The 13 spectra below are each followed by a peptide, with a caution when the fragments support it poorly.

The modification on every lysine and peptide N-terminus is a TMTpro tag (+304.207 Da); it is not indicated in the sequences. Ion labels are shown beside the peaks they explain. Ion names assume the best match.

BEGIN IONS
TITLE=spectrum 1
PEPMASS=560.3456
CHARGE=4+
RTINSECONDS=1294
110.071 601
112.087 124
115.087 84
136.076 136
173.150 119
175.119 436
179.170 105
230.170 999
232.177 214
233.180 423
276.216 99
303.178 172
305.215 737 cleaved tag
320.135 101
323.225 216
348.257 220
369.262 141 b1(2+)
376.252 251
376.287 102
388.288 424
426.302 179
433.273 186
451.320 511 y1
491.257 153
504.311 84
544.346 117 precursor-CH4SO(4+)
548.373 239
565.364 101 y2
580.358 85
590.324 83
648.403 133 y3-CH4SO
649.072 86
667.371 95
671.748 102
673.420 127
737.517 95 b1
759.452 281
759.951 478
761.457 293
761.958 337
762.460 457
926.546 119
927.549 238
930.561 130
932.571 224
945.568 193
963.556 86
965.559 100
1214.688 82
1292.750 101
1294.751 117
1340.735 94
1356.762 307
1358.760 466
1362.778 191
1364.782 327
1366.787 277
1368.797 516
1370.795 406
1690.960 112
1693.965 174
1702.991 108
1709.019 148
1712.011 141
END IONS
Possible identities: {"KEVEKM[Oxidation]NK": "very likely, 90%"}
Bonds covered: 3 of 7
Organism: Homo sapiens
Precursor neutral mass: 2237.353 Da

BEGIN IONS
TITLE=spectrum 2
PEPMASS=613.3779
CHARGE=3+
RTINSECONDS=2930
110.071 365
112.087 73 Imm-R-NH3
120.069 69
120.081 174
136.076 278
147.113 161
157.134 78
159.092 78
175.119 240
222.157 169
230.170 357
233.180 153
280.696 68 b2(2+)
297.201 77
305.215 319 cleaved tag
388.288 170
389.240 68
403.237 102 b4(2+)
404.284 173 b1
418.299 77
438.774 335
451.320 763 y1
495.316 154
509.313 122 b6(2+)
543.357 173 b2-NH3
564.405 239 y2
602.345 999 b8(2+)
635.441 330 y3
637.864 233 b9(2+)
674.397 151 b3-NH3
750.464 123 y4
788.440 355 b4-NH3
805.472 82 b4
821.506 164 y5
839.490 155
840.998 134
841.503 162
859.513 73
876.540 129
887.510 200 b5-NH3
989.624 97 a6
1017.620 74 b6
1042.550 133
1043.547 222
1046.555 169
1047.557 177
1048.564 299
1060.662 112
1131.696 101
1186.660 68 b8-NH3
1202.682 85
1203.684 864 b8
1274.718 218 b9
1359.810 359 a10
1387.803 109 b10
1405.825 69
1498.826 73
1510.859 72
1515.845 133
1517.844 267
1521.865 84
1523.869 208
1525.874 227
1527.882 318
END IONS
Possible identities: {"VRMNVLADALK": "near certain, 99%"}
Bonds covered: 8 of 10
Organism: Homo sapiens
Precursor neutral mass: 1837.112 Da

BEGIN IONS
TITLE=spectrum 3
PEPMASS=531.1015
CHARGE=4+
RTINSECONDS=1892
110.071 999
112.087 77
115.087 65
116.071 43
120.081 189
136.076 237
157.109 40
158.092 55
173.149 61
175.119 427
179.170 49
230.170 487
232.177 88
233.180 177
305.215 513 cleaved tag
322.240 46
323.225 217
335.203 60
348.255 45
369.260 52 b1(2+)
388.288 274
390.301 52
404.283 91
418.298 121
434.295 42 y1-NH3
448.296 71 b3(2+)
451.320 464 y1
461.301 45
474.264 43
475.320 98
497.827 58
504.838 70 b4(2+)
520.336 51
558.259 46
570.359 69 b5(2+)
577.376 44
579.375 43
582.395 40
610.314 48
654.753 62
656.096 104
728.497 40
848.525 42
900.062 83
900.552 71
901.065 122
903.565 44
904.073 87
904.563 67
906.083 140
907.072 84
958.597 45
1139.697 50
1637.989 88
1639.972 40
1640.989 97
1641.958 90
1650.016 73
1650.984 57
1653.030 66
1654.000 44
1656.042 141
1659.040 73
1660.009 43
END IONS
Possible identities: {"KSAIMVKK": "very likely, 90%"}
Bonds covered: 5 of 7
Organism: Homo sapiens
Precursor neutral mass: 2120.377 Da

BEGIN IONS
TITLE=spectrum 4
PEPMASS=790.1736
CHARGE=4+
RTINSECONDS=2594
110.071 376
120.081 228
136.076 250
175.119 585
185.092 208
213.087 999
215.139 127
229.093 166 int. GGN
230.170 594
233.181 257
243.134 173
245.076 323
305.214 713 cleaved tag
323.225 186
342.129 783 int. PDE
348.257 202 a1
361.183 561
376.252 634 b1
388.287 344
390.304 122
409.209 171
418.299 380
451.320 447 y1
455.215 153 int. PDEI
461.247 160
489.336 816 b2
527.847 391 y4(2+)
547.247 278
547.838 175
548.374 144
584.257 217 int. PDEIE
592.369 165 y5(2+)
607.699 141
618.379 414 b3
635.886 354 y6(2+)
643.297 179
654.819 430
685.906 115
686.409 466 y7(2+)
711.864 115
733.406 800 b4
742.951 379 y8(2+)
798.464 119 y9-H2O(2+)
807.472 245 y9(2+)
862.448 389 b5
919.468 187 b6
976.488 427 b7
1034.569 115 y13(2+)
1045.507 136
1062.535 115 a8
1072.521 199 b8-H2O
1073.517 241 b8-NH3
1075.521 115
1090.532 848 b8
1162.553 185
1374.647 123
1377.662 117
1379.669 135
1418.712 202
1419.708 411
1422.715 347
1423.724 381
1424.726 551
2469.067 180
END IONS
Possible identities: {"AIEDEGGNPDEIEITSEGNKK": "near certain, 99%"}
Bonds covered: 15 of 20
Organism: Homo sapiens
Precursor neutral mass: 3156.665 Da

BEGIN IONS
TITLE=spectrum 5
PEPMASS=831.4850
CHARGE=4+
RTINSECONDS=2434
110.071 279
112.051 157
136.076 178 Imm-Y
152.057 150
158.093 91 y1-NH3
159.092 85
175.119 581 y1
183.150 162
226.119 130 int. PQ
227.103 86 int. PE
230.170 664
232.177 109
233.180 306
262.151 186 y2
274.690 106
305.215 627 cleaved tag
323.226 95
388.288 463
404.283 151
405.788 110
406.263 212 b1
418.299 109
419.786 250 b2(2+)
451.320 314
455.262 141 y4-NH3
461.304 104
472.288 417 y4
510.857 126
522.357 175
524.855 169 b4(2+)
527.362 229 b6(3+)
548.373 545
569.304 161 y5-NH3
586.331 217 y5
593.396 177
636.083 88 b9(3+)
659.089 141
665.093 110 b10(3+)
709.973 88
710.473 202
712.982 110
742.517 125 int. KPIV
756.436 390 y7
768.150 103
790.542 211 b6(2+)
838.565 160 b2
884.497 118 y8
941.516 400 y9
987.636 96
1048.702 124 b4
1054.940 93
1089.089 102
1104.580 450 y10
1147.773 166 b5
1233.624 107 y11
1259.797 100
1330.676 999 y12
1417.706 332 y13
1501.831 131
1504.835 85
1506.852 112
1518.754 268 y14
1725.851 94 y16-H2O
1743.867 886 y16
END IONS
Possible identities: {"TKPIVKPQTSPEYGQGINPISR": "near certain, 99%"}
Bonds covered: 17 of 21
Organism: Homo sapiens
Precursor neutral mass: 3321.911 Da

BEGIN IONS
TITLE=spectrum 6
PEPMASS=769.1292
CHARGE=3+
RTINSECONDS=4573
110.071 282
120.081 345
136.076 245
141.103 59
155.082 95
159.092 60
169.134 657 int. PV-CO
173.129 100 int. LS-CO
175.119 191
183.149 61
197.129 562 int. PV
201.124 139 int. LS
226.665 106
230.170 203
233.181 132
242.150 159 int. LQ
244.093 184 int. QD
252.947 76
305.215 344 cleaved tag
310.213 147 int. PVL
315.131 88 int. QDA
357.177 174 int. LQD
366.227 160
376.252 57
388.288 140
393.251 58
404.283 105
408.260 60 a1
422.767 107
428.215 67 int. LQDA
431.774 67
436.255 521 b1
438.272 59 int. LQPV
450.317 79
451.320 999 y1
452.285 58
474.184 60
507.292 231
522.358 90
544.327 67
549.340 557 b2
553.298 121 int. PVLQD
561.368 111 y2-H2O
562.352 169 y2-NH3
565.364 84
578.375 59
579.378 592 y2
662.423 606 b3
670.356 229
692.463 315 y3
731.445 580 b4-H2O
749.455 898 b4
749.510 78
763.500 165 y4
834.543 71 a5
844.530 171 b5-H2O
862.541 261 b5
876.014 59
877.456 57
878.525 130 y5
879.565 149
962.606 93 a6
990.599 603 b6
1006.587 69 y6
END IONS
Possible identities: {"MLLSLQPVLQDAIQK": "near certain, 99%"}
Bonds covered: 12 of 14
Organism: Homo sapiens
Precursor neutral mass: 2304.366 Da

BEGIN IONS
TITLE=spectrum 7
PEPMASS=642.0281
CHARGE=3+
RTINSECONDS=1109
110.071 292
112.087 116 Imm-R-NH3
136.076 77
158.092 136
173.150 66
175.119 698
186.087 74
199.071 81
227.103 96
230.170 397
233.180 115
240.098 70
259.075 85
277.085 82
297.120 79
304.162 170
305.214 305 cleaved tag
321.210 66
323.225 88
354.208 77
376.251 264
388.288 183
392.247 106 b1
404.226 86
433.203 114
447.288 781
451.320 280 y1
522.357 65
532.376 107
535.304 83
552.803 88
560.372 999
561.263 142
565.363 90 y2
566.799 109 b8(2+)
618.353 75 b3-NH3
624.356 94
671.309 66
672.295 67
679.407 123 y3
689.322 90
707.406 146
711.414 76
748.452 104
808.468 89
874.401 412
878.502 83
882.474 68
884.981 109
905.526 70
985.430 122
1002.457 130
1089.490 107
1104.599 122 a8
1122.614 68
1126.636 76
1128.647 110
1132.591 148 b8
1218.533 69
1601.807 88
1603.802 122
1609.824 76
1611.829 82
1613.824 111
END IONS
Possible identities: {"SRSPSSPELNNK": "very likely, 90%"}
Bonds covered: 5 of 11
Organism: Homo sapiens
Precursor neutral mass: 1923.062 Da

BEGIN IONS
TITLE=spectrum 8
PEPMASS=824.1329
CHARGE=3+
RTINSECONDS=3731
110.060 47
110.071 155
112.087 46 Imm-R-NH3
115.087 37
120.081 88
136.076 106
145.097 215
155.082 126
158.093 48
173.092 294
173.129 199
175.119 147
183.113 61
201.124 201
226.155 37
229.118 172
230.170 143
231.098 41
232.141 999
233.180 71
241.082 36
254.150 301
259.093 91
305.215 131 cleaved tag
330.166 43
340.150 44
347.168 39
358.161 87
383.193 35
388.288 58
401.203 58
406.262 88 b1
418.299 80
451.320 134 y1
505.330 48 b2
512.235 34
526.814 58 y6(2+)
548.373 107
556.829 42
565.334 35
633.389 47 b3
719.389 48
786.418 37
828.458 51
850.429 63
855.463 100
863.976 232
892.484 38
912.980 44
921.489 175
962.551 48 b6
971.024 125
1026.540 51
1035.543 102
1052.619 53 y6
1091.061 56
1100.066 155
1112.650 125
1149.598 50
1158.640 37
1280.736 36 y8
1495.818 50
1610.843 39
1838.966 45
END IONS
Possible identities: {"TVQSLEIDLDSMRNLK": "very likely, 90%"}
Bonds covered: 7 of 15
Organism: Homo sapiens
Precursor neutral mass: 2469.377 Da

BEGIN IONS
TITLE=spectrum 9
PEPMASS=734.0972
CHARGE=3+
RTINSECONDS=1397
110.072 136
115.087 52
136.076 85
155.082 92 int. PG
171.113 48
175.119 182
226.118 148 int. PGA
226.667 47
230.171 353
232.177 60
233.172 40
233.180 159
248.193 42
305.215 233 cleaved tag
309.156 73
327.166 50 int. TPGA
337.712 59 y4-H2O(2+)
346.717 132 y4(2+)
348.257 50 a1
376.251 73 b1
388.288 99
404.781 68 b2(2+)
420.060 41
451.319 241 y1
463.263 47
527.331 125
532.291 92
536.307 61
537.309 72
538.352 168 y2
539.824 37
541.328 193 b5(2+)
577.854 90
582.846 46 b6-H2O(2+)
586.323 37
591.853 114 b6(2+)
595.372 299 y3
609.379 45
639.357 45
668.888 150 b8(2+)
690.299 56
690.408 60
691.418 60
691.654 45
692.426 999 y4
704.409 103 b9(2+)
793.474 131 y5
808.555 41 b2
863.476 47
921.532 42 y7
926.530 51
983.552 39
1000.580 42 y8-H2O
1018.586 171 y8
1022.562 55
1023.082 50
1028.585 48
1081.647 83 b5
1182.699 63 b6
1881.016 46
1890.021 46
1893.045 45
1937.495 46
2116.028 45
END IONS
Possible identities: {"AKGSETPGATPGSK": "near certain, 99%"}
Bonds covered: 11 of 13
Organism: Homo sapiens
Precursor neutral mass: 2199.270 Da

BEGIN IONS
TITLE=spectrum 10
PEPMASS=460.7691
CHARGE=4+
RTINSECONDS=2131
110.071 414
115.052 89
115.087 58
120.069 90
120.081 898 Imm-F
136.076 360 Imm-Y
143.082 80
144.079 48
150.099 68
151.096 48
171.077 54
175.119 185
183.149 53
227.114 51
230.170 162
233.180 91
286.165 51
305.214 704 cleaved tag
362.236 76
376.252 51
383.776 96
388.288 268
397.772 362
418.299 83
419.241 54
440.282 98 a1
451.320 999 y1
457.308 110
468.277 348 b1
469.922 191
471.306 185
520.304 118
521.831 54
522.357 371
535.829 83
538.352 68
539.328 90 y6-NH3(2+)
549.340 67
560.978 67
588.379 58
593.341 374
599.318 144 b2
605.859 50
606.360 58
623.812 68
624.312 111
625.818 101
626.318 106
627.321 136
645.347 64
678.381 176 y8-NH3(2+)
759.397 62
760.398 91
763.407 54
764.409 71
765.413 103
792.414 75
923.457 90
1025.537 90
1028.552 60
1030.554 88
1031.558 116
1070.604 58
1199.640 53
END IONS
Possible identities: {"YMFSRPFRK": "very likely, 90%"}
Bonds covered: 3 of 8
Organism: Homo sapiens
Precursor neutral mass: 1839.047 Da

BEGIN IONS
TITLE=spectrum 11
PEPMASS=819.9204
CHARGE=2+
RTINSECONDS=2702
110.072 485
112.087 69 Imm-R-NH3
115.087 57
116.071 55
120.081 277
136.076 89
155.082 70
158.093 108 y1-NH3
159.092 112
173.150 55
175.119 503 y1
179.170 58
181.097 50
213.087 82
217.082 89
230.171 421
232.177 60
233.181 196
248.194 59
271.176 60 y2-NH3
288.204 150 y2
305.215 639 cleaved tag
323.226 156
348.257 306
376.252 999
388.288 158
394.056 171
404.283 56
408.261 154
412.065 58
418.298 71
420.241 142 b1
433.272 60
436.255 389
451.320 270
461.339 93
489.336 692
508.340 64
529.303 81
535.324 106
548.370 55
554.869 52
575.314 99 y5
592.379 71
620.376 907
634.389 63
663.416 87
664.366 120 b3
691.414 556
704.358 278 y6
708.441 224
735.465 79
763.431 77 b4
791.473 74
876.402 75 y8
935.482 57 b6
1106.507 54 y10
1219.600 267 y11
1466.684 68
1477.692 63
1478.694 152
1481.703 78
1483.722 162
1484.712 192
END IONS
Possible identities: {"DLMVGDEASELR": "near certain, 99%"}
Bonds covered: 8 of 11
Organism: Homo sapiens
Precursor neutral mass: 1637.826 Da

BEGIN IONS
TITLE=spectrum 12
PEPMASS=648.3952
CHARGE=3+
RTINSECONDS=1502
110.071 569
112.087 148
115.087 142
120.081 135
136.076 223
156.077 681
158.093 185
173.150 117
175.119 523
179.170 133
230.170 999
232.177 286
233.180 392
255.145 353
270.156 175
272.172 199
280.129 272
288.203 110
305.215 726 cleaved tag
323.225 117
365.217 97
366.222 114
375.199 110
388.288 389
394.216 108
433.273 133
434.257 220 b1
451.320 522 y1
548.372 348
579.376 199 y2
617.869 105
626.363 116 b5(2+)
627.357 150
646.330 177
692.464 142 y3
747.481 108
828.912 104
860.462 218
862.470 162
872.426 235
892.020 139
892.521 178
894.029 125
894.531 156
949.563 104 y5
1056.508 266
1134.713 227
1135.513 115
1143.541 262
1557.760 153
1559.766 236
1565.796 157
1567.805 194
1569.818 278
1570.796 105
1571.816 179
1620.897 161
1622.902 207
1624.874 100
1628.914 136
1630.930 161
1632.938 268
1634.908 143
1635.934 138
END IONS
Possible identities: {"EQKEQLQK": "very likely, 90%"}
Bonds covered: 5 of 7
Organism: Homo sapiens
Precursor neutral mass: 1942.164 Da

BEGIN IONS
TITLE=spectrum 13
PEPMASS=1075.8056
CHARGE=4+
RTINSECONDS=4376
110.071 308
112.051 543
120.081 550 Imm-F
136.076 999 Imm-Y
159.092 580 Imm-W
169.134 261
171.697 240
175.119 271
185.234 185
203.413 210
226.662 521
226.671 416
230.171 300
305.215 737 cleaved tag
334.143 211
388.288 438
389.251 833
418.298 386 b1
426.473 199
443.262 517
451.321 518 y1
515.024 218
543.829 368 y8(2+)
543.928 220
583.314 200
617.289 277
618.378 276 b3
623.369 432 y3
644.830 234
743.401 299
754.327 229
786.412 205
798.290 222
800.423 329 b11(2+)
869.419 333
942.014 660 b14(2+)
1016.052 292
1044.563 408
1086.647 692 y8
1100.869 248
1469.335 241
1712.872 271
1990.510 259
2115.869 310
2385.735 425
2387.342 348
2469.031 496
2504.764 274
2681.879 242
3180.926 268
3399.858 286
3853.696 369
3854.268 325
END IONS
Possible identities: {"LAEPQLREENDLGLFGYWQTEEYQPPVAVDGK": "toss-up, 60%"}
Precursor neutral mass: 4299.193 Da

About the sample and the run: Derived from Homo sapiens. The sample: strain: LNCaP; material: nuclear lysate. Peptides were produced with trypsin as the protease. The spectra come from Orbitrap Exploris 480, and fragmentation was by HCD.